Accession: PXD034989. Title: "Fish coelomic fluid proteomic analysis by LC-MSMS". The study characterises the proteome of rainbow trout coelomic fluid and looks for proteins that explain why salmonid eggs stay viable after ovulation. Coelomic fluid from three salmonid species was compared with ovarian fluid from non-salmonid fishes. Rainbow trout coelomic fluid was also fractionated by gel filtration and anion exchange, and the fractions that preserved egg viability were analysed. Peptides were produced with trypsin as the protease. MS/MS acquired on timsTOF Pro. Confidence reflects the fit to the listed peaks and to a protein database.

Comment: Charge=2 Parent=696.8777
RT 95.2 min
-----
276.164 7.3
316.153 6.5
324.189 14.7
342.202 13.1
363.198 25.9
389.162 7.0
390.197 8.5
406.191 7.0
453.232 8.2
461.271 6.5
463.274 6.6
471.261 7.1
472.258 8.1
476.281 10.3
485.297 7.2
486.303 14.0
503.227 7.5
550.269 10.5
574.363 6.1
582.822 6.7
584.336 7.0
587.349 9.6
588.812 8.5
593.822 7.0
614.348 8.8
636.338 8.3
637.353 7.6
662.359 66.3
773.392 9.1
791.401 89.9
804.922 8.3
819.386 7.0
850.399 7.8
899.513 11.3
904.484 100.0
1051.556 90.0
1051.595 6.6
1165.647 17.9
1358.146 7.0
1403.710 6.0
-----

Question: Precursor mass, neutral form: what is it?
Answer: 1391.741 Da [(m/z − 1.00728) × 2].

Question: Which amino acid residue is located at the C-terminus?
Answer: That is arginine (R).

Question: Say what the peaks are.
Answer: y2 276.164, b3-18 324.189, b3 342.202, y3 363.198, b4-18 471.261, y4 476.281, y9^2 582.822, y5 662.359, y6-18 773.392, y6 791.401, y7 904.484, y8 1051.556

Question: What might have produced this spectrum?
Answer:
1. EVLFLEWLSTR (99%)

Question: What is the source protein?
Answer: Hexosyltransferase (LOC113093176, A0A6P6P282, Carassius auratus), residues 223 to 233 (other genes whose proteins hold it: 7).

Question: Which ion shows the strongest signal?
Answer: m/z 904.484 is assigned as y7, that is, the last 7 residues (LEWLSTR), charge 1+.

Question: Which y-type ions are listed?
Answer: y2, y3, y4, y5, y6, y7, y8 and y9.